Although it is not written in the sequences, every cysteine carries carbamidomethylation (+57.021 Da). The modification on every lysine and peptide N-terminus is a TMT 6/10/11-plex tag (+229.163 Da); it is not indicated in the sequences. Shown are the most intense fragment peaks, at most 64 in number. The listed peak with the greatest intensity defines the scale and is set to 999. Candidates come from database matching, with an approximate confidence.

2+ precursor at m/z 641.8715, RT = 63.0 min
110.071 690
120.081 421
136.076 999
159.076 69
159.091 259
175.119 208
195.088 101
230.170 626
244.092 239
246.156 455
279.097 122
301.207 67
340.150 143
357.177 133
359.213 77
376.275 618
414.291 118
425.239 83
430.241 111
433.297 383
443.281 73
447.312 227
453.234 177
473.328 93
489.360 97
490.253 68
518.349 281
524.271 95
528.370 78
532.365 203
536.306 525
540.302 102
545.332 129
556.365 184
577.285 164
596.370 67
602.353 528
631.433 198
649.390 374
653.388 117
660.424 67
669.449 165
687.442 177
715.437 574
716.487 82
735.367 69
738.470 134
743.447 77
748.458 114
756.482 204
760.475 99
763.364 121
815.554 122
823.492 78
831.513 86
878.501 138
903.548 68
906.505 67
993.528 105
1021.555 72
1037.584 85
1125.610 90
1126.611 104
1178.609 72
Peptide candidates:
* FYLLGVDAR (99%)
Theoretical neutral mass: 1281.7284 Da
Error: +0.0 ppm
Explained intensity: 26%
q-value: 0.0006
Protein: Sarcosine dehydrogenase, mitochondrial (Sardh, Q99LB7)
Residues: 580-588
Observed mass: 1281.728 Da
Order not shown by the fragments: L4-G5, V6-D7
Identified fragments:
175.119	y1
246.156	y2
743.447	y7
906.505	y8
540.302	b2
653.388	b3
823.492	b5
1037.584	b7
748.458	b4-H2O
120.081	imm(F)
136.076	imm(Y)
230.170	whole tag

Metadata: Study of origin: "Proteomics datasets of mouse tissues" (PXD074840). Sample species: Mus musculus. Sample conditions: strain: C57BL/6N; sex: male and female mixed in TMT set. Proteins were cut into peptides with trypsin. These are HCD spectra acquired on Orbitrap Exploris 240.